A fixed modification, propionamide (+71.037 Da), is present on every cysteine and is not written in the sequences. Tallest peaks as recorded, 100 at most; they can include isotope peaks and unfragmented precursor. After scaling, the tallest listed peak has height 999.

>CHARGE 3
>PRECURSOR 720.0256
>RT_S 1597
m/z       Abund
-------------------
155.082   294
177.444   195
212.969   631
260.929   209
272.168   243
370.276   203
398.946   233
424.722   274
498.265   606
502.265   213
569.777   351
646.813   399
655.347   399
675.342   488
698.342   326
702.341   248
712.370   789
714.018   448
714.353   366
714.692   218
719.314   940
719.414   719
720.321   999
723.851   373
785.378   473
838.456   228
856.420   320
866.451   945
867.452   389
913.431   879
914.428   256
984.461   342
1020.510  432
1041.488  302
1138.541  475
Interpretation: LRGDAAAGPGPGPGAGASAEPEPR
Conf.: 0.99
Modified residues: none
Formula: C90H144N30O32
Precursor mass error: -0.6 ppm
Intensity explained: 65%
Cleavages seen: 12 of 23
From protein: Nucleoredoxin (NXN, A6QLU8)
Residues: 60-83
Protein's organism: Bos taurus
Neutral mass: 2157.055 Da
Order taken from the database: L1-A7, P9-G10, P11-G12, A19-E20, P21-E22, P23-R24
Fragment assignments: y2 = 272.168 | y4 = 498.265 | y6 = 698.342 | y7 = 785.378 | y8 = 856.420 | y9 = 913.431 | y10 = 984.461 | y11 = 1041.488 | y12 = 1138.541 | y12^2 = 569.777 | y14^2 = 646.813 | y16^2 = 723.851 | b7 = 655.347 | b8 = 712.370 | b10 = 866.451 | b12 = 1020.510 | b10-H2O^2 = 424.722 | precursor-H2O^3 = 714.018 | int. GP = 155.082 | precursor-H2O^3 isotope = 714.353 | precursor-H2O^3 2nd isotope = 714.692 | b10 isotope = 867.452 | y9 isotope = 914.428

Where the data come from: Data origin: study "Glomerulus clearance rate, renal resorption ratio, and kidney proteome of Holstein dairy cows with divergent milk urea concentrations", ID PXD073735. Source organism: Bos taurus. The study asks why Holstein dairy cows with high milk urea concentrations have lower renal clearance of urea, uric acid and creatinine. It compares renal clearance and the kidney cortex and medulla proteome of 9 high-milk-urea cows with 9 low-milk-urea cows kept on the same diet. Experimental condition: strain: German Holstein; material: kidney cortex and medulla; medium: total mixed ration, 15% crude protein. Digestion was done with trypsin. MS instrument: Q Exactive HF.